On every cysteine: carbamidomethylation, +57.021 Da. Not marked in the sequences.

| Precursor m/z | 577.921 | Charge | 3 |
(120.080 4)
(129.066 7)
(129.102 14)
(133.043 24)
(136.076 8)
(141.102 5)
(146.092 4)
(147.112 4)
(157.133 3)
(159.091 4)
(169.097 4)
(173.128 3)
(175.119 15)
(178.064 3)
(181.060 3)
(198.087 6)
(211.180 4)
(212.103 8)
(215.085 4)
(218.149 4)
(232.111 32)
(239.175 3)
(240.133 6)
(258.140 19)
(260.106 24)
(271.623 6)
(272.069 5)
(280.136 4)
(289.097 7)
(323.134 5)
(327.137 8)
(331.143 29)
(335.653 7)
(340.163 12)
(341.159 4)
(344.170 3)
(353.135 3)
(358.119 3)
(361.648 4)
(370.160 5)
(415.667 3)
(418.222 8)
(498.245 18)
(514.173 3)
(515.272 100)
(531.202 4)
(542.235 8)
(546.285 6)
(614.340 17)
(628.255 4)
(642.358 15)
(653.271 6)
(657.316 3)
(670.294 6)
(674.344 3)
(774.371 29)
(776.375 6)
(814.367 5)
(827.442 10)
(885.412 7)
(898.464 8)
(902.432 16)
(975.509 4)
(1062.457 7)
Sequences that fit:
1. CVAPNQCQCVPGWR	99%
Modified residues: only the fixed ones
Molecular formula: C71H110N24O21S3
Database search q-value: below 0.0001
Taxon: Homo sapiens
Fragment assignments:
(120.080 4) [unassigned]
(129.066 7) [unassigned]
(129.102 14) [unassigned]
(133.043 24) [a1+]
(136.076 8) [unassigned]
(141.102 5) [int AP-CO]
(146.092 4) [unassigned]
(147.112 4) [unassigned]
(157.133 3) [unassigned]
(159.091 4) [imm. W]
(169.097 4) [int AP]
(173.128 3) [unassigned]
(175.119 15) [y1+]
(178.064 3) [unassigned]
(181.060 3) [unassigned]
(198.087 6) [unassigned]
(211.180 4) [unassigned]
(212.103 8) [int PN]
(215.085 4) [unassigned]
(218.149 4) [unassigned]
(232.111 32) [a2+]
(239.175 3) [unassigned]
(240.133 6) [unassigned]
(258.140 19) [y4++]
(260.106 24) [b2+]
(271.623 6) [unassigned]
(272.069 5) [unassigned]
(280.136 4) [unassigned]
(289.097 7) [int QC]
(323.134 5) [unassigned]
(327.137 8) [unassigned]
(331.143 29) [b3+]
(335.653 7) [unassigned]
(340.163 12) [int PNQ]
(341.159 4) [int PGW]
(344.170 3) [y2-NH3+]
(353.135 3) [unassigned]
(358.119 3) [unassigned]
(361.648 4) [unassigned]
(370.160 5) [unassigned]
(415.667 3) [unassigned]
(418.222 8) [y3+]
(498.245 18) [y4-NH3+]
(514.173 3) [unassigned]
(515.272 100) [y4+]
(531.202 4) [unassigned]
(542.235 8) [b5+]
(546.285 6) [unassigned]
(614.340 17) [y5+]
(628.255 4) [unassigned]
(642.358 15) [unassigned]
(653.271 6) [b6-NH3+]
(657.316 3) [unassigned]
(670.294 6) [b6+]
(674.344 3) [unassigned]
(774.371 29) [y6+]
(776.375 6) [unassigned]
(814.367 5) [unassigned]
(827.442 10) [unassigned]
(885.412 7) [unassigned]
(898.464 8) [unassigned]
(902.432 16) [y7+]
(975.509 4) [unassigned]
(1062.457 7) [y8+]

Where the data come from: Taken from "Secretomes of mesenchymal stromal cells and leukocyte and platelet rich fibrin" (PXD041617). The sample comes from Homo sapiens. Conditioned media (48 h supplement-free culture or L-PRF), 3 kDa ultrafiltration, BCA assay, 10 µg protein trypsin digested; 0.5 µg peptides on Ultimate 3000 nano-LC with Orbitrap Exploris 480, label-free quantitation. The proteins were cleaved with trypsin. For these spectra the fragmentation method was HCD.